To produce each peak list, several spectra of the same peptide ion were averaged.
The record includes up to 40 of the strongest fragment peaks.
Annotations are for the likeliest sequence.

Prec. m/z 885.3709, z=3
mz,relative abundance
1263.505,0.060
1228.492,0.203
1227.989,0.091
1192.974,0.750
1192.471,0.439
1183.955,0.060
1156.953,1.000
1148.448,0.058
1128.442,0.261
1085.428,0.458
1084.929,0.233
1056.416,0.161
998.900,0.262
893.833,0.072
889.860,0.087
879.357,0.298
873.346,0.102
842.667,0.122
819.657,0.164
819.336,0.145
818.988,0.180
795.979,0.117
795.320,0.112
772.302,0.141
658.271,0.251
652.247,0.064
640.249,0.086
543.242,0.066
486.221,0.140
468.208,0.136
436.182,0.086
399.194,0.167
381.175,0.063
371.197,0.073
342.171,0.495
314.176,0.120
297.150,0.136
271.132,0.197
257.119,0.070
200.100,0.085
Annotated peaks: b3+ (200.100) | b4+ (271.132) | a5+ (314.176) | b5+ (342.171) | a6+ (371.197) | b6-H2O+ (381.175) | b6+ (399.194) | y3+ (436.182) | b7-H2O+ (468.208) | b7+ (486.221) | b8+ (543.242) | b9-H2O+ (640.249) | y5+ (652.247) | b9+ (658.271) | y22+++ (818.988) | y22+++ 13C (819.336) | y22+++ 13C2 (819.657) | y23+++ (842.667) | parent-H2O+++ (879.357) | y14++ (893.833) | y16++ (998.900) | y17++ (1056.416) | y18++ (1084.929) | y18++ 13C (1085.428) | y19++ (1128.442) | y20-NH3++ (1148.448) | y20++ (1156.953) | y21-NH3++ (1183.955) | y21++ (1192.471) | y21++ 13C (1192.974) | y22++ (1227.989) | y22++ 13C (1228.492) | y23++ (1263.505)
Best match: GAAAAGSGDPLEDFC(cam)KDNPETDEC(cam)K (strong, 90%)
Chemical formula: C107H164N30O45S2 | Calculated monoisotopic mass: 2653.0908 Da | Bond coverage: 11 of 24 | Order not shown by the fragments: G1-A2, P10-L11, E12-E20, T21-D22, E23-K25

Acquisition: The biological material was derived from Zea mays. Spectra were acquired by CID fragmentation.